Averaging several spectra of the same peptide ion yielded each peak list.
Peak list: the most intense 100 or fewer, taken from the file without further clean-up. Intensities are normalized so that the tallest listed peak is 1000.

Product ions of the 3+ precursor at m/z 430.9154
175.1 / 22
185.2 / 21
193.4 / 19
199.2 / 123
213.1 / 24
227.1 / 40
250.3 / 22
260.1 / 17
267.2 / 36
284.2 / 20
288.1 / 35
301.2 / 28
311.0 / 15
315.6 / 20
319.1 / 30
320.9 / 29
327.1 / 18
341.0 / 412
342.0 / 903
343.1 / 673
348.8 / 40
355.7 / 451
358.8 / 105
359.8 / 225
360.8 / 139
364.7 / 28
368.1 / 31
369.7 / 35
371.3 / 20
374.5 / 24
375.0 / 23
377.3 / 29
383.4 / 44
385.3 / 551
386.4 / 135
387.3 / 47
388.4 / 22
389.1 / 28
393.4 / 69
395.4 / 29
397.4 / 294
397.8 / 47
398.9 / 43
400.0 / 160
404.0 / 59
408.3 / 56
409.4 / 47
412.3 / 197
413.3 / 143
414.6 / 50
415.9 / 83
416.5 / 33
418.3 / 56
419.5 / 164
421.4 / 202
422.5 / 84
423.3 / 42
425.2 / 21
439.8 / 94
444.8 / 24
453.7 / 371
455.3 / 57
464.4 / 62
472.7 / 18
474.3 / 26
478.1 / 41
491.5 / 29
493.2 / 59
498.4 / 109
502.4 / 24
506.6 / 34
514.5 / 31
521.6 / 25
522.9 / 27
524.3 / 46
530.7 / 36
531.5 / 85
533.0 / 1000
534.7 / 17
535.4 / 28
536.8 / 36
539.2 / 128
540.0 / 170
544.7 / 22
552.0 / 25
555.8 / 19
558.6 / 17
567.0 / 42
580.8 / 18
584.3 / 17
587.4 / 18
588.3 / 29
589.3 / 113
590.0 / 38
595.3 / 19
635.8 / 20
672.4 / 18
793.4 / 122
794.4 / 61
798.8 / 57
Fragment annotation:
175.1 y1
385.3 y3
498.4 y4
400.0 y6²⁺
533.0 y8²⁺
355.7 y8³⁺
589.3 y9²⁺
793.4 b6
397.4 b6²⁺
453.7 b7²⁺
199.2 a2
386.4 y3 13C
794.4 b6 13C
Putative peptide: LIHEYHIPLR
Confidence: confident, 99%
Chemical formula: C61H95N17O14 | Bond coverage: 6 of 9 | Source protein: Glycerol-3-phosphate dehydrogenase, mitochondrial (gut2, O14400) | Location: 495-504

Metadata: Sample origin: Schizosaccharomyces pombe. MS/MS fragmentation: CID. Fragment m/z values are accurate only to about 0.5.